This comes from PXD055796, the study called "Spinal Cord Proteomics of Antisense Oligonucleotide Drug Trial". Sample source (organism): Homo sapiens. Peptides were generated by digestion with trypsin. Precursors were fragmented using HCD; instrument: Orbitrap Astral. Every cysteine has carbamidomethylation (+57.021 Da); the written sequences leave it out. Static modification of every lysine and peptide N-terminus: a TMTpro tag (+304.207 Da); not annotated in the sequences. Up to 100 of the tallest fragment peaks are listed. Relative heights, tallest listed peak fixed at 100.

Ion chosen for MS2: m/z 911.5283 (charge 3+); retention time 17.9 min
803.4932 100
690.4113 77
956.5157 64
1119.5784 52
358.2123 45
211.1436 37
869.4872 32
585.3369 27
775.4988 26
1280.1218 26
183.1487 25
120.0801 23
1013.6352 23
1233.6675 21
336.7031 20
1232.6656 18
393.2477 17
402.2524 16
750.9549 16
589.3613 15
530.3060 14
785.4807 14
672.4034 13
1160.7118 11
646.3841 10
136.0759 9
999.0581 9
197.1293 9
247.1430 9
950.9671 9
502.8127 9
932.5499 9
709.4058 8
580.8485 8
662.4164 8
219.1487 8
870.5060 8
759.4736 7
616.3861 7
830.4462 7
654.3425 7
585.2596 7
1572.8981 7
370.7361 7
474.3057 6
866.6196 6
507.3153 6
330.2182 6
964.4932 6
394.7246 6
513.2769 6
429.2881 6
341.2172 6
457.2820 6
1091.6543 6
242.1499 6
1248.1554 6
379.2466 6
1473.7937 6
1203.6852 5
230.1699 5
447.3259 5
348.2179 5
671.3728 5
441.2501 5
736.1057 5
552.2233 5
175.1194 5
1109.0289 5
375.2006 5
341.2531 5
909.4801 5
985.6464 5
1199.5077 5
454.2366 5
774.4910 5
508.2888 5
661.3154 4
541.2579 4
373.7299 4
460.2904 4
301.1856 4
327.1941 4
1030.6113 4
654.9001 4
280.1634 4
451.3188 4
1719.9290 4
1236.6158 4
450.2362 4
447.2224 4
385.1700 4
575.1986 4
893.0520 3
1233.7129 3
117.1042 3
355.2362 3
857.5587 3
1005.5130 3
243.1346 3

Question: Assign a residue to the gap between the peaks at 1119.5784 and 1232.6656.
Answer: The two peaks differ by 113.0872; this matches leucine or isoleucine (L/I), residue mass 113.0841.

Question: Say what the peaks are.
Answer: 120.0801 -> Imm-F; 136.0759 -> Imm-Y; 175.1194 -> y1+; 183.1487 -> IP-CO internal; 211.1436 -> IP internal; 219.1487 -> FV-CO internal; 242.1499 -> QL internal; 243.1346 -> IE internal; 247.1430 -> FV internal; 341.2172 -> VQL internal; 355.2362 -> QLL internal; 358.2123 -> PLF internal; 375.2006 -> FVQ internal; 447.3259 -> a2+; 457.2820 -> PLFV internal; 513.2769 -> y4-NH3+; 530.3060 -> y4+; 585.3369 -> PLFVQ internal; 589.3613 -> b3+; 662.4164 -> a4+; 672.4034 -> b4-H2O+; 690.4113 -> b4+; 775.4988 -> a5+; 785.4807 -> b5-H2O+; 803.4932 -> b5+; 869.4872 -> y7+; 956.5157 -> y8+; 1013.6352 -> b7+; 1119.5784 -> y9+; 1160.7118 -> b8+; 1232.6656 -> y10+; 1233.6675 -> y10+ iso1; 1473.7937 -> y12+; 1572.8981 -> y13+; 1719.9290 -> y14+

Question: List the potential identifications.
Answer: GLNTIPLFVQLLYSPIENIQR
Probability: 0.99

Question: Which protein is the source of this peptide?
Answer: Catenin beta-1 (CTNNB1, P35222), residues 592 to 612.

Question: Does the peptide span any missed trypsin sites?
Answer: The peptide contains none.

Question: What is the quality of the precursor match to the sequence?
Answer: Calculated m/z: 911.5272; error: +1.2 ppm.

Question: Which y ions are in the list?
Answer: y1, y4, y7, y8, y9, y10, y12, y13 and y14.